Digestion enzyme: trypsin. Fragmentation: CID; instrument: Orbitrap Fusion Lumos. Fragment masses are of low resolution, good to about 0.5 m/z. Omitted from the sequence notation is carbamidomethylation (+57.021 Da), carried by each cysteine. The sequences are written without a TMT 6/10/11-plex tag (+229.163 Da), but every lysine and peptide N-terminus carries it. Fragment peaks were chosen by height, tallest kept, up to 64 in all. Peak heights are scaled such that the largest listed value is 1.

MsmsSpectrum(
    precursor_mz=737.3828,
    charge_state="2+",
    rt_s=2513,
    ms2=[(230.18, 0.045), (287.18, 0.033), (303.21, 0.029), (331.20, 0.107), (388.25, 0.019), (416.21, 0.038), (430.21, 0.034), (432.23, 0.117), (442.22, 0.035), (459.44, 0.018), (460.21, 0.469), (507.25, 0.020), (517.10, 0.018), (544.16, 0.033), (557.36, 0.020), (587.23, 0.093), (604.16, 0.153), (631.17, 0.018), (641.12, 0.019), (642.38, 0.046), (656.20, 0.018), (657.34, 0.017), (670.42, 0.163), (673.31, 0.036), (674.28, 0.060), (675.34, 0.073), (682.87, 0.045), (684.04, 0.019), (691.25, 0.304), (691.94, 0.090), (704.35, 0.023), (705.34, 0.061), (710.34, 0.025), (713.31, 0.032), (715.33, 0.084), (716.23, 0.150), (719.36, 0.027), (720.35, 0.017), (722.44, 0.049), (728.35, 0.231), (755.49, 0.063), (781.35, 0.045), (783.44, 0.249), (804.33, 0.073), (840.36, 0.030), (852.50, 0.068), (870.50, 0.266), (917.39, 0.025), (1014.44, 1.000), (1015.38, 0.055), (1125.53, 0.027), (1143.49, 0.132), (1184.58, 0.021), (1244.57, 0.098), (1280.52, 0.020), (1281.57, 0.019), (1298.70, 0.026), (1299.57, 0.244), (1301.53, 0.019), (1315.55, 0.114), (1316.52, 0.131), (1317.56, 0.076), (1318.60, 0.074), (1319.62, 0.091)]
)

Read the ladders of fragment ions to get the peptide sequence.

Precursor record: m/z 737.3828 | charge 2+ | neutral mass 1472.751 Da.

y series, reading in from the C-terminus, initial value water plus a proton (19.018):
y? 507.25: +488.23 = a gap that could be K(+229.16) + M
y? 604.16: +96.91 = P
y? 691.25: +87.09 = S
y? 804.33: +113.08 = L/I
y? 917.39: +113.06 = L/I
y? 1014.44: +97.05 = P
y? 1143.49: +129.05 = E
Remainder from the last y ion to MH+: 330.27 = T with the terminal +229.16

b ladder as read from the N-terminus, with a proton (1.007) as the base:
b1 331.20: +330.19 = T with the terminal +229.16
b2 460.21: +129.01 = E
b3 557.36: +97.15 = P
b4 670.42: +113.06 = L/I
b5 783.44: +113.02 = L/I
b6 870.50: +87.06 = S
b? 1184.58: +314.08 = a gap that could be Q + W
b? 1299.57: +114.99 = D
Remainder from the last b ion to MH+ minus water: 156.18 = R

Given the precursor mass, the b ion at 1184.58 and the y ion at 507.25 break bonds that are 217.06 apart: a gap that could be C(+57.02) + G

These steps get as far as TEPLLSP(217.06 Da)DR, leaving the gaps open. Each L may be isoleucine.

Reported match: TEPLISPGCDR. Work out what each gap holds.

217.06: GC[Carbamidomethyl], 217.052 by calculation
The peptide's calculated mass is 1472.750 Da.

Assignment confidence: almost certain, 99%
Fragment matches: 303.21 is a1, 331.20 is b1, 432.23 is a2, 442.22 is b2-H2O, 460.21 is b2, 507.25 is y4, 557.36 is b3, 587.23 is y5-NH3, 604.16 is y5, 642.38 is a4, 670.42 is b4, 673.31 is y6-H2O, 674.28 is y6-NH3, 691.25 is y6, 728.35 is precursor-H2O++, 755.49 is a5, 783.44 is b5, 804.33 is y7, 852.50 is b6-H2O, 870.50 is b6, 917.39 is y8, 1014.44 is y9, 1015.38 is y9 M+1, 1125.53 is y10-H2O, 1143.49 is y10, 1184.58 is b9, 1299.57 is b10